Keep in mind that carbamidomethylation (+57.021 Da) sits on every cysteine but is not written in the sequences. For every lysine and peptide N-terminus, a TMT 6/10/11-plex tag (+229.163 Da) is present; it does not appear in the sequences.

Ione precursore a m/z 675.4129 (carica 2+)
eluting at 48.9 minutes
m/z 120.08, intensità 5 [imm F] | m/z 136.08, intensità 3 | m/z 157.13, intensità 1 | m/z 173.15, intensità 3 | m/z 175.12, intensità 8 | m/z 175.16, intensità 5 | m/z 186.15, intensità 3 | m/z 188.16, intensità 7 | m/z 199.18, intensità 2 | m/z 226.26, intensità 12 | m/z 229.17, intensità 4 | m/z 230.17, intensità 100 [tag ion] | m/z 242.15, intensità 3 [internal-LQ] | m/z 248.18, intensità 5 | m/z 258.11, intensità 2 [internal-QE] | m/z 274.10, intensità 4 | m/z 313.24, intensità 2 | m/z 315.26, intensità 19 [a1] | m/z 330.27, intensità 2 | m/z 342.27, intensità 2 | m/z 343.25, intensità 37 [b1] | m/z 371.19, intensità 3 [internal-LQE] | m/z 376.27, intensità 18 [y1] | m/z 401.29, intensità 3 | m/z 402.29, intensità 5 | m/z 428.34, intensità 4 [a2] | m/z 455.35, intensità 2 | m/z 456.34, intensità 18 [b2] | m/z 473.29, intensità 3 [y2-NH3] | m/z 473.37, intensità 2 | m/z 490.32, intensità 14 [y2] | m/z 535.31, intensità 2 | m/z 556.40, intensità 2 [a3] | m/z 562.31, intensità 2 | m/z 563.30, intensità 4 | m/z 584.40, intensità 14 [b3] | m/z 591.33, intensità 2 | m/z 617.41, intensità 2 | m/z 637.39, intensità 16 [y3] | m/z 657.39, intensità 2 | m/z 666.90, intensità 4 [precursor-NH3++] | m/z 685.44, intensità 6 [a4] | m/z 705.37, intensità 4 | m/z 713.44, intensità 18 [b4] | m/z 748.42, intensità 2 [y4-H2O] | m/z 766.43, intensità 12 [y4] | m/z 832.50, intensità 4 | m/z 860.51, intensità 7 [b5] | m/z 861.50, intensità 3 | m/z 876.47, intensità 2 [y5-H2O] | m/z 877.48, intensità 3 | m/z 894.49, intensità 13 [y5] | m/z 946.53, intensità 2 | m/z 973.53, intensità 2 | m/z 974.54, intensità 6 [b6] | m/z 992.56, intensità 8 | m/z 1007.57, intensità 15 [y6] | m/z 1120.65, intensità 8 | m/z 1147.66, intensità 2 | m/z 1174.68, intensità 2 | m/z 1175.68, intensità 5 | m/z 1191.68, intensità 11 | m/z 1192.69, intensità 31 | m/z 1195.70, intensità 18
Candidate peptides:
- LLQEFNK (prob. 0.99)
Modified residues: only the fixed ones
Molecular formula: C57[13C]8H106N12[15N]2O16
Monoisotopic mass: 1348.8120 Da
Precursor mass error: -0.6 ppm
Intensity explained: 64%
From protein: Histone-lysine N-methyltransferase EHMT2 (EHMT2, Q96KQ7)
Observed mass: 1348.811 Da
Order taken from the database: none

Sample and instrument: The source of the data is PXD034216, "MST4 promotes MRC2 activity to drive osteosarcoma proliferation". Sample organism: Homo sapiens. Proteolysis was carried out with trypsin. These are HCD spectra acquired on Orbitrap Fusion.